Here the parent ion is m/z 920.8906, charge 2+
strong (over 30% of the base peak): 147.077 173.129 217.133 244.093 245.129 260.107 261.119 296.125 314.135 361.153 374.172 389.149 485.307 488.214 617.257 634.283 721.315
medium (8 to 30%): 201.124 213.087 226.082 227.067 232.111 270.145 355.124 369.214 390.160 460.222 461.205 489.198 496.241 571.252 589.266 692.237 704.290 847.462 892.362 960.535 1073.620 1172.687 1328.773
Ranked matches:
1. TVC(cam)VEMGDVESPFENQ	very high, 99%
Chemical formula: C76H117N19O30S2
Precursor error: +0.6 ppm
Source protein: 4-trimethylaminobutyraldehyde dehydrogenase (Aldh9a1, A0A0G2JSI1)
Position in protein: 506-521
Observed mass: 1839.767 Da
Stretches of unproven order: T1-V2, M6-D8, V9-E10, P12-F13
What each peak is: 147.08 -> y1, 173.13 -> a2, 201.12 -> b2, 217.13 -> int PF-CO, 232.11 -> int VC(cam)-CO, 244.09 -> y2-NH3, 245.13 -> int PF, 260.11 -> int VC(cam), 261.12 -> y2, 296.13 -> int ESP-H2O, 314.14 -> int ESP, 361.15 -> b3, 374.17 -> int PFE, 389.15 -> int C(cam)VE, 390.16 -> y3, 460.22 -> b4, 461.21 -> int ESPF, 488.21 -> int VC(cam)VE, 571.25 -> b5-H2O, 589.27 -> b5, 617.26 -> y5-NH3, 634.28 -> y5, 704.29 -> y6-NH3, 721.32 -> y6, 892.36 -> b8

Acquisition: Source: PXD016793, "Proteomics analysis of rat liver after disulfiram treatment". The sample is from Rattus norvegicus. Conditions of this sample: strain: Sprague-Dawley; material: liver; treatment: disulfiram; dose: 100 mg/kg body weight; medium: standard diet; time: 12 weeks. Protease for the digest: trypsin. The fragmentation method was HCD, and the measurements were made on Q Exactive.